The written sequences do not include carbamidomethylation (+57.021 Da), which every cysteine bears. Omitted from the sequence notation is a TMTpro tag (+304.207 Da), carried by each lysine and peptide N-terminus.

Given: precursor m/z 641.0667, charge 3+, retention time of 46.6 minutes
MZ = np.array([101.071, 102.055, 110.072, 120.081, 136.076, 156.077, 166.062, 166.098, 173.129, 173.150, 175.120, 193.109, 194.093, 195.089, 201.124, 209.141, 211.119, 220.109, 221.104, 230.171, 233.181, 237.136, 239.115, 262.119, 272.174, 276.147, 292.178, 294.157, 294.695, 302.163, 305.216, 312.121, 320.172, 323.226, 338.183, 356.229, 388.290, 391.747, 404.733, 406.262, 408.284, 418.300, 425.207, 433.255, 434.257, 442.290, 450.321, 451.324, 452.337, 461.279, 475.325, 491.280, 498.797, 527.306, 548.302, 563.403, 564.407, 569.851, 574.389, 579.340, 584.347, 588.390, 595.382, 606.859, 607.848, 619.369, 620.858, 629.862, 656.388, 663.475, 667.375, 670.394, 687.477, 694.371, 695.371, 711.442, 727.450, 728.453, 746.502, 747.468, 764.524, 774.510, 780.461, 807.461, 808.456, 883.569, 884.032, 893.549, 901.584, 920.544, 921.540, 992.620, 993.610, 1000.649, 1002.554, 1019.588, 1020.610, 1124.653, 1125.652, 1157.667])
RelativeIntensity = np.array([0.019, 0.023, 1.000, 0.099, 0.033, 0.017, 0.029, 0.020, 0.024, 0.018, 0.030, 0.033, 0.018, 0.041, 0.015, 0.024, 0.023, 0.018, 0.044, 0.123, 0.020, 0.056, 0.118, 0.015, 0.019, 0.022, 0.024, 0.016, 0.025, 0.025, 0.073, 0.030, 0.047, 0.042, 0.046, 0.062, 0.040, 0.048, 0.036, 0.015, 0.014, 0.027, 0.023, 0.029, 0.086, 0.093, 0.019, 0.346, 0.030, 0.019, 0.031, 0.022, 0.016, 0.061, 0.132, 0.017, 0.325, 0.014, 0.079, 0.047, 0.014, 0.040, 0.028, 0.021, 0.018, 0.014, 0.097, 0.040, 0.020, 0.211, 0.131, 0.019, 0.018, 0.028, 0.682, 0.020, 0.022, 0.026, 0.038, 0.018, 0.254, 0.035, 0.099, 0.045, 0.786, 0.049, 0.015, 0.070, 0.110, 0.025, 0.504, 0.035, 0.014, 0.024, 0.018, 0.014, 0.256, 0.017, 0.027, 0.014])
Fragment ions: imm H 110.072; b5 808.456; b4 695.371; b6 921.540; y1 451.324; y2 564.407; b7 1020.610; y4 764.524; y3 663.475; b3 548.302; a4 667.375; HT internal 239.115; y5 901.584; imm F 120.081; a5 780.461; b9-H2O^2 620.858; y5-H2O^2 442.290; b1 434.257; whole tag 305.216; a6 893.549; VH internal 237.136; y5-H2O 883.569; b8^2 579.340; VHT-H2O internal 320.172; VHT internal 338.183; HT-H2O internal 221.104; b9^2 629.862; a7 992.620; TV-CO internal 173.129; VH-CO internal 209.141; y6 1000.649; HT-CO internal 211.119; imm E 102.055; b2 491.280; b10-H2O^2 670.394; a1 406.262; TV internal 201.124; GGF internal 262.119; b8 1157.667
Candidate: EGGFLLVHTVLK (99%)
Elemental formula: C78[13C]14H151N17[15N]4O22 | Matched intensity: 78% | Bonds covered: 11 of 11 | Source protein: Fatty acid synthase (Fasn, P19096) | Position in protein: 1333-1344 | Neutral mass: 1920.178 Da | Order taken from the database: none

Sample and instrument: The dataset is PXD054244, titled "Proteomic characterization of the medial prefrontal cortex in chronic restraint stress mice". Sampled organism(s): Mus musculus. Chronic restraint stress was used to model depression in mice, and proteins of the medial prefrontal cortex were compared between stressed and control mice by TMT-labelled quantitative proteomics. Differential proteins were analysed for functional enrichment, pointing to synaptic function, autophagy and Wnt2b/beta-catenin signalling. Recorded for this sample: material: medial prefrontal cortex. Cleaved with trypsin. Instrument: Orbitrap Fusion Lumos.